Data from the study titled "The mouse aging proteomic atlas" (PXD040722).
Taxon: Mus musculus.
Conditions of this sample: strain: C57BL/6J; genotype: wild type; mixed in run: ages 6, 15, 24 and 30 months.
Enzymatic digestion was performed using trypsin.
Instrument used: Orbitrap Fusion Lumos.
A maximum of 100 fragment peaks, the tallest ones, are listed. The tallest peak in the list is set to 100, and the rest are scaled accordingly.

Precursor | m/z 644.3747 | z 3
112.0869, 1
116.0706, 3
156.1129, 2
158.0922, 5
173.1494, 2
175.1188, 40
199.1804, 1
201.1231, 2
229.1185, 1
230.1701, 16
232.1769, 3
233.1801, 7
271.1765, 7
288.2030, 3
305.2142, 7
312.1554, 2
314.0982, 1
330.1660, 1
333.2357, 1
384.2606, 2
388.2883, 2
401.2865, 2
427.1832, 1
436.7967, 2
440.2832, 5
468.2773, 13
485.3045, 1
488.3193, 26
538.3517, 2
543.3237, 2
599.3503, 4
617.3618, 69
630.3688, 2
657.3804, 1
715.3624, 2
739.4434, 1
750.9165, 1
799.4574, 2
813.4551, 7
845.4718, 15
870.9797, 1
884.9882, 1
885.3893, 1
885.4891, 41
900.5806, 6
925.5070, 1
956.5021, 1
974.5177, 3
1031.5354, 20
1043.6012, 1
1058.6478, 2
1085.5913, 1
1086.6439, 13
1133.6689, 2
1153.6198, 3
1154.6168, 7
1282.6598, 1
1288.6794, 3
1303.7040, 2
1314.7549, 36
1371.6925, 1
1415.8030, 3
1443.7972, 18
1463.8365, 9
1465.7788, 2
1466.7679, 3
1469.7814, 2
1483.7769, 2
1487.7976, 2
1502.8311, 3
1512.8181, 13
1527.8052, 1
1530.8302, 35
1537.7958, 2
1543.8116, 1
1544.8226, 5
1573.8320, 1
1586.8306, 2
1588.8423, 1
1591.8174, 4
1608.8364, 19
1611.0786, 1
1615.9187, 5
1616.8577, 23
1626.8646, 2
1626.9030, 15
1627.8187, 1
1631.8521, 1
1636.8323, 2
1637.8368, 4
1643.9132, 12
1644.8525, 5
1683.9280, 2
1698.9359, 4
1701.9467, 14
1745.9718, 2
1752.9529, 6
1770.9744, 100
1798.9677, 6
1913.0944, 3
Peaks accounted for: 617.3618 (y5), 175.1188 (y1), 1314.7549 (b6), 1530.8302 (b8), 488.3193 (y4), 1031.5354 (y9), 1443.7972 (b7), 845.4718 (y7), 1086.6439 (b4), 1512.8181 (b8-H2O), 468.2773 (b1), 1643.9132 (b9), 1463.8365 (y10), 271.1765 (y2-NH3), 305.2142 (whole tag), 813.4551 (b9-H2O^2+), 900.5806 (b2), 158.0922 (y1-NH3), 1615.9187 (a9), 440.2832 (a1), 599.3503 (y5-H2O), 974.5177 (y8), 1415.8030 (a7), 1502.8311 (a8), 288.2030 (y2), 715.3624 (y6-NH3), 401.2865 (y3), 1058.6478 (a4), 384.2606 (y3-NH3), 201.1231 (int. SL), 312.1554 (int. ESL-H2O), 956.5021 (y8-H2O), 112.0869 (immonium R-NH3), 330.1660 (int. ESL), 229.1185 (int. LD)
First choice: (tmtpro)-YK(tmtpro)GELDESLLR (confidence 0.99)
Modified residues: a TMTpro tag on the N-terminus and a TMTpro tag on K2 | Calculated mass: 1930.1021 Da | Intensity explained: 52% | Backbone bonds with an ion: 9 of 10 | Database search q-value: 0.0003 | Protein match: Myomesin-1 (Myom1, Q62234) | Protein's organism: Mus musculus